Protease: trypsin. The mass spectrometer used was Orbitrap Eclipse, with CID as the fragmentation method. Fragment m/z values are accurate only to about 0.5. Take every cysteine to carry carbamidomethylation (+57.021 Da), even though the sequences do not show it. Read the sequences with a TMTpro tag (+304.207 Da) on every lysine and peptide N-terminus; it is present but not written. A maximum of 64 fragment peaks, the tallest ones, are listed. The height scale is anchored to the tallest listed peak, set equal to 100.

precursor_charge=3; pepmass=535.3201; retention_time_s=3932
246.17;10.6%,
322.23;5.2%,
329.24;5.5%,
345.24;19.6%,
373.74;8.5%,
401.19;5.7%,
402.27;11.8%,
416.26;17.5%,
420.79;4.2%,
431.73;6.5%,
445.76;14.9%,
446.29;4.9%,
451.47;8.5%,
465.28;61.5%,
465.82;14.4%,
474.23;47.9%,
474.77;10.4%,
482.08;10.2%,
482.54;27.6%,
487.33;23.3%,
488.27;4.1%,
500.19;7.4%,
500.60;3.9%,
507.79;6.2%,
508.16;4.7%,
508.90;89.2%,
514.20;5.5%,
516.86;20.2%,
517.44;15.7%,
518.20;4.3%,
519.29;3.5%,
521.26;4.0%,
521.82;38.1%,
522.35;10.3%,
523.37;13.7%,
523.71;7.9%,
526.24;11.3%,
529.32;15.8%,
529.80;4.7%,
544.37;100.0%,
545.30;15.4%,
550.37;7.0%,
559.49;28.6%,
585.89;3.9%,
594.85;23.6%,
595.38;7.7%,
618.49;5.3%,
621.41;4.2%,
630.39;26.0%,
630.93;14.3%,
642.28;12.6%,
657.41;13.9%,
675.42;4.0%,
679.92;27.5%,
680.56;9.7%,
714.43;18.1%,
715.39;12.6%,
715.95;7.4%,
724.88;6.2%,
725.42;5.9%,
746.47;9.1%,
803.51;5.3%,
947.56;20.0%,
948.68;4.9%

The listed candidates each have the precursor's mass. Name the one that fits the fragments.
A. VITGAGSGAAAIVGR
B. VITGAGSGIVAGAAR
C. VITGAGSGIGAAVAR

Chosen: C (VITGAGSGIGAAVAR). Matches among the b and y ions: 13 for A, 14 for B and 16 for C.

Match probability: 99%
Labelled peaks:
544.37,y6
465.28,y11++
474.23,b8++
521.82,b9-H2O++
559.49,b10++
679.92,b13++
630.39,b12++
594.85,b11++
487.33,y5
947.56,b8
345.24,y3
714.43,y8
416.26,y4
529.32,precursor-H2O+++
517.44,b2
545.30,y6 isotope
445.76,b7++
657.41,y7
246.17,y2
746.47,b5
550.37,b10-H2O++
401.19,y9++
329.24,y7++
618.49,b3
803.51,b6
948.68,b8 isotope
621.41,b12-H2O++
488.27,y5 isotope
675.42,b4
585.89,b11-H2O++